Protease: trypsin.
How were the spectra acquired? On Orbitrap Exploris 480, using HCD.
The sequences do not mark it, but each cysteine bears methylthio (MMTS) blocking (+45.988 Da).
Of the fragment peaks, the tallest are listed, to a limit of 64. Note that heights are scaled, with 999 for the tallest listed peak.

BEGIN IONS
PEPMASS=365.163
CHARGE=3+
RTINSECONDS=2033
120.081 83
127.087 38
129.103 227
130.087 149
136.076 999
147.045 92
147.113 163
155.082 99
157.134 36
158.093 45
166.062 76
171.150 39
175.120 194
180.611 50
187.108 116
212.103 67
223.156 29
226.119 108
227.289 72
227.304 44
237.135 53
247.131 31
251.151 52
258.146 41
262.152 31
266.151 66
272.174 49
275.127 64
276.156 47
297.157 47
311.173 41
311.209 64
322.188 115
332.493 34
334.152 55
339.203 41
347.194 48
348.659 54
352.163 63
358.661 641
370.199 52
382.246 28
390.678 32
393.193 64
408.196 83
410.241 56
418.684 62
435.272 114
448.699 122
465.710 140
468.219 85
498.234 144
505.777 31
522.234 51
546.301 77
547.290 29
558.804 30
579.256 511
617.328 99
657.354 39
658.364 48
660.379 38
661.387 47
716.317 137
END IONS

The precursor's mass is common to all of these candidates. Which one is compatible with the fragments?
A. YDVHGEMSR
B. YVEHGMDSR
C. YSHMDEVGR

Pick A, YDVHGEMSR.

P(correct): 0.99
Ions assigned: 136.076 -> immonium Y, 158.093 -> y1-NH3, 175.120 -> y1, 237.135 -> int VH, 262.152 -> y2, 352.163 -> int DVH, 358.661 -> y6^2, 393.193 -> y3, 408.196 -> y7^2, 465.710 -> y8^2, 522.234 -> y4, 579.256 -> y5, 716.317 -> y6